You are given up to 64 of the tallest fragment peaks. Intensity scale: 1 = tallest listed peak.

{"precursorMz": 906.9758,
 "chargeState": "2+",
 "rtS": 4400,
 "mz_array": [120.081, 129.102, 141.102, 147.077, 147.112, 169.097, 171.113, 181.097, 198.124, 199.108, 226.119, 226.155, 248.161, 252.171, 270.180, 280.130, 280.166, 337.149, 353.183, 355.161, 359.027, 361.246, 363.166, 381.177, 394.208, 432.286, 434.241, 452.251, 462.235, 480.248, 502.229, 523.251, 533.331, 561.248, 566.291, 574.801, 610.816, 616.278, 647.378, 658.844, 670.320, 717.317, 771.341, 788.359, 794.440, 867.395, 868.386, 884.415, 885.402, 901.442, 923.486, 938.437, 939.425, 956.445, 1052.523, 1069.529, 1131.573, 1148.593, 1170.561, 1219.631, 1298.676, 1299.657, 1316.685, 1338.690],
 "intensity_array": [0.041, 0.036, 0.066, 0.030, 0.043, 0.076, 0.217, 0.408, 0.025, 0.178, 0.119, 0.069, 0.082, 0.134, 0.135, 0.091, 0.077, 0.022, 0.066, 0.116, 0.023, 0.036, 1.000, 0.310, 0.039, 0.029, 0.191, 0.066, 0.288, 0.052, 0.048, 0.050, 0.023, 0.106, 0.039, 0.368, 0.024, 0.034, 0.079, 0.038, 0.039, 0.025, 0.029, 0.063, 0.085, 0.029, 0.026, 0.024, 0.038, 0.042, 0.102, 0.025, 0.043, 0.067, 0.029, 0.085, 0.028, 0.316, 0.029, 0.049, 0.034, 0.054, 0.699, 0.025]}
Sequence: QAPTVPAPQEFNTAITK [99%]
Formula: C81H129N21O26
Monoisotopic mass: 1811.9418 Da
Mass error: -2.6 ppm
Backbone bonds with an ion: 11 of 16
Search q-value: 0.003
Neutral mass: 1811.937 Da
Residues the ladder does not order: Q1-V5, P8-Q9
Assignments: FNT internal at 363.166, y12 at 1316.685, y10^2 at 574.801, y10 at 1148.593, b4-NH3 at 381.177, PQE internal at 355.161, y8 at 923.486, b3-NH3 at 280.130, y7 at 794.440, y2 at 248.161, y6 at 647.378, y12-NH3 at 1299.657, b5-NH3 at 480.248, PAPQE internal at 523.251, y11 at 1219.631, PQEF internal at 502.229, y1 at 147.112, imm. F at 120.081, PAPQ internal at 394.208, y10-NH3^2 at 566.291, PAPQEF internal at 670.320, y12^2 at 658.844, y3 at 361.246, y1-H2O at 129.102, y12-H2O at 1298.676, y4 at 432.286, y10-NH3 at 1131.573, PQEFNT internal at 717.317, y5 at 533.331, PQE-H2O internal at 337.149

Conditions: Proteolytic enzyme: trypsin.